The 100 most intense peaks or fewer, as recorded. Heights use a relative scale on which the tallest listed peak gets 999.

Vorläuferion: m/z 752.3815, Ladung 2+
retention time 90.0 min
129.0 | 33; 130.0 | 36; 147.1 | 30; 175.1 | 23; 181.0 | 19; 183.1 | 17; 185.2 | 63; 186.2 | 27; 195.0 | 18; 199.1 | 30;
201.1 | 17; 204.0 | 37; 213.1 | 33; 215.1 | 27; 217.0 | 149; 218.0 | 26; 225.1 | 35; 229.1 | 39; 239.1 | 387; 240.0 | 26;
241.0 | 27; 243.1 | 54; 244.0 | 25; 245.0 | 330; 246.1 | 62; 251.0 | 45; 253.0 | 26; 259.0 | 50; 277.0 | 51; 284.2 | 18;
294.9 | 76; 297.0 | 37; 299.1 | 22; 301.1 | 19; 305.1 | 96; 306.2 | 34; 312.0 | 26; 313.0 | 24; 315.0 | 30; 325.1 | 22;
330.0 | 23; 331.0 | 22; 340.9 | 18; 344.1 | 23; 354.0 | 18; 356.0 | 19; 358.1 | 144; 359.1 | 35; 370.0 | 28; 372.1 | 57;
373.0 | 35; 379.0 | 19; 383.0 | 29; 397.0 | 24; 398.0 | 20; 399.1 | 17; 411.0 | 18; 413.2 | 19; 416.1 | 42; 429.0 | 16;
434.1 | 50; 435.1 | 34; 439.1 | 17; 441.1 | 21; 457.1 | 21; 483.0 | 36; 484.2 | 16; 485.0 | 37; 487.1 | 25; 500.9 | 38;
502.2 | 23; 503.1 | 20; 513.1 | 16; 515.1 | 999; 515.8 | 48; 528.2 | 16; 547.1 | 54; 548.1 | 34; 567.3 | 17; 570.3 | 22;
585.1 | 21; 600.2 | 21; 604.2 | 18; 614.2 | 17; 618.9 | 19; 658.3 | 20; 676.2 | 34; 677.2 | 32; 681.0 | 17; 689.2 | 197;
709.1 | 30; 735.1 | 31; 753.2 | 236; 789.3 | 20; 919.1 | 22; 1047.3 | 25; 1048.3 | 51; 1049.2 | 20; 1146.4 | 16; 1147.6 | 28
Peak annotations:
147.1	y1 +K
204.0	y2 +G
305.1	y3 +T
434.1	y4 +E
676.2	y6 +EL
789.3	y7 +L
245.0	b2 +DE
358.1	b3 +L
457.1	b4 +V
129.0	y1-H2O
130.0	y1-NH3
658.3	y6-H2O
217.0	a2
359.1	b3 iso1
Best hit: DELVEELELETGK - 0.99
PTMs: none | Precursor mass error: +8.8 ppm | Backbone bonds with an ion: 9 of 12 | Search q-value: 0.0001 | Source protein: Putative baseplate component (ORF73, F1D195) | Residues: 20-32

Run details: Species listed for the study: Vibrio cholerae O1 biovar El Tor str. N16961 and Vibrio phage ICP1_2006_E. Proteins were digested with trypsin. MS/MS on Orbitrap Fusion Lumos, fragmentation by HCD. MS2 resolution: low (0.5 m/z tolerance).